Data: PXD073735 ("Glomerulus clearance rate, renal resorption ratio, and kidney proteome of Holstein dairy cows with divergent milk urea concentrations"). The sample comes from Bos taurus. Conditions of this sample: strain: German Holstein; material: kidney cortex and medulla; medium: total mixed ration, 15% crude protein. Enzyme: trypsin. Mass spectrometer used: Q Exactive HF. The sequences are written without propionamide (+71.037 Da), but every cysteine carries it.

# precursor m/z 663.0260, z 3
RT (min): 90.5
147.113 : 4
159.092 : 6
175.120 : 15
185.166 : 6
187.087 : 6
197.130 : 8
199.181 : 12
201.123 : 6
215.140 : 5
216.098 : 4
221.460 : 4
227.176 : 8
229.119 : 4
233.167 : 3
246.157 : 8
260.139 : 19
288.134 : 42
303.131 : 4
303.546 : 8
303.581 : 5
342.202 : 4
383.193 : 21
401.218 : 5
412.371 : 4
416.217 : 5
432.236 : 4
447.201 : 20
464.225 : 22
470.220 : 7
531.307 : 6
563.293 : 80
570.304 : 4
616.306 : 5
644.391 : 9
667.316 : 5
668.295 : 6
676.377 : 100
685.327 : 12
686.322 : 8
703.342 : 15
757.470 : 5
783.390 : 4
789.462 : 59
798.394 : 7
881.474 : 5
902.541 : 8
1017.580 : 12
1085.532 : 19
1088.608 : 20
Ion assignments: 175.120 (y1 +R) | 246.157 (y2 +A) | 464.225 (y3 +W(+31.99)) | 563.293 (y4 +V) | 676.377 (y5 +I) | 789.462 (y6 +L) | 902.541 (y7 +L) | 1017.580 (y8 +D) | 1088.608 (y9 +A) | 288.134 (b2 +TW) | 401.218 (b3 +I) | 616.306 (b5 +TN) | 703.342 (b6 +S) | 1085.532 (b10) | 447.201 (y3-NH3) | 685.327 (b6-H2O) | 686.322 (b6-NH3) | 260.139 (a2) | 197.130 (internal PV) | 199.181 (internal LL-CO) | 201.123 (internal DL-CO) | 215.140 (internal IT) | 216.098 (internal TN) | 227.176 (internal LL) | 229.119 (internal DL) | 303.131 (internal TNS) | 342.202 (internal DLL) | 383.193 (internal PVAD) | 416.217 (internal ITNS) | 159.092 (imm. W)
First choice: TWITNSPVADLLIVW(+31.99)AR
Probability correct: 90%
Could also be: none
PTMs: dioxidation on W15 | Protein match: Glutaryl-CoA dehydrogenase, mitochondrial (GCDH, Q2KHZ9) | Residues: 211-227 | Protein's organism: Bos taurus | Observed mass: 1986.056 Da | Order not shown by the fragments: T1-W2, T4-N5, P7-V8